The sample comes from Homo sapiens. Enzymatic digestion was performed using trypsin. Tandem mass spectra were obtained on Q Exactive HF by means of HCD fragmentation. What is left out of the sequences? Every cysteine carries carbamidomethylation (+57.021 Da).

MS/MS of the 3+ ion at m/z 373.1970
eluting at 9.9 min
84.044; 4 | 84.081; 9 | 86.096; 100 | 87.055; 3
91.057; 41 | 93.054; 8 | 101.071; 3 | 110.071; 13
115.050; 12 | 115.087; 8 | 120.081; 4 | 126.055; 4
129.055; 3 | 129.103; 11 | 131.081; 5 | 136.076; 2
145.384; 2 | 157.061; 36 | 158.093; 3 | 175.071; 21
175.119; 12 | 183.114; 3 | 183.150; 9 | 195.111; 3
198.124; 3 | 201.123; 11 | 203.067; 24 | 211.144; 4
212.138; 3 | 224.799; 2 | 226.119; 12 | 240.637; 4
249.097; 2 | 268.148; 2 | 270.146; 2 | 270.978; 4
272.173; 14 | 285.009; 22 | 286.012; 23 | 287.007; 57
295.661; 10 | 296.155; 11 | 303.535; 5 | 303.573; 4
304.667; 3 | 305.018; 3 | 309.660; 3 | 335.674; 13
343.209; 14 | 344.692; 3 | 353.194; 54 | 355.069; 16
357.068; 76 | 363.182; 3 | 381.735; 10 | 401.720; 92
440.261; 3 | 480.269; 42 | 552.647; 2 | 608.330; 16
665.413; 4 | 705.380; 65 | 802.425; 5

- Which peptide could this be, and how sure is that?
  SDLPPQHAPR
Reliability: 99%

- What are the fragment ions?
  86.096 [imm(L/I)] | 401.720 [y7^2] | 705.380 [y6] | 353.194 [y6^2] | 480.269 [y4] | 203.067 [b2] | 175.071 [a2] | 608.330 [y5] | 272.173 [y2] | 343.209 [y3] | 110.071 [imm(H)] | 175.119 [y1] | 226.119 [internal-PQ] | 296.155 [y5-17^2] | 183.150 [internal-LP-28] | 240.637 [y4^2] | 84.044 [imm(Q-17)] | 211.144 [internal-LP] | 101.071 [imm(Q)] | 304.667 [y5^2] | 198.124 [internal-PQ-28] | 158.093 [y1-17] | 195.111 [internal-PP] | 268.148 [y7^3]